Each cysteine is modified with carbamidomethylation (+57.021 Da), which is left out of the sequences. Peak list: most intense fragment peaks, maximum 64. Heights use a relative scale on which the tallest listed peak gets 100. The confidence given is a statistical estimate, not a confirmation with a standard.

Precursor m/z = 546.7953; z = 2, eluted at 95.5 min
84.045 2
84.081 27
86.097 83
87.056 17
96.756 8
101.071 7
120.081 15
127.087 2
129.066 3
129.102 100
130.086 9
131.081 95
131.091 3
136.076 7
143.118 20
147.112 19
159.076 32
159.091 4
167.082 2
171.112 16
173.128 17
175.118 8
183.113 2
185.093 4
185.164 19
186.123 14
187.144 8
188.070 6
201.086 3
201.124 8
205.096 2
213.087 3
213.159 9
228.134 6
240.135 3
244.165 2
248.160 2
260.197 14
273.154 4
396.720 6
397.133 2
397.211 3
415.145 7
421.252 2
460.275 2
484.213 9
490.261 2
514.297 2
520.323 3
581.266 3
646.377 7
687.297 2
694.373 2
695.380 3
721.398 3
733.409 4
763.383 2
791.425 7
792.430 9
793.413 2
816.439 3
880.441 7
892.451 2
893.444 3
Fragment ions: imm. L/I (86.097), imm. N (87.056), imm. F (120.081), a2 (173.128), y1 (175.118), b2-H2O (183.113), b2 (201.124), b3-H2O (240.135), y3 (421.252), y4 (520.323), y6 (721.398), y8 (892.451)
Top candidate: LSGNSNVVFR
Posterior probability: 0.85
PTMs: none; Theoretical neutral mass: 1091.5724 Da; Bonds covered: 5 of 9; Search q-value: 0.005; Measured neutral mass: 1091.576 Da; Residues whose order the peaks leave open: L1-S2, G3-N4, S5-N6, V8-F9

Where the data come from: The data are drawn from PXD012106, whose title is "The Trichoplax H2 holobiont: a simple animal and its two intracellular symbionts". The sample is from Trichoplax sp. H2. Conditions of this sample: material: whole animals. Cleavage enzyme: trypsin. Fragment spectra were generated by HCD and measured on Q Exactive.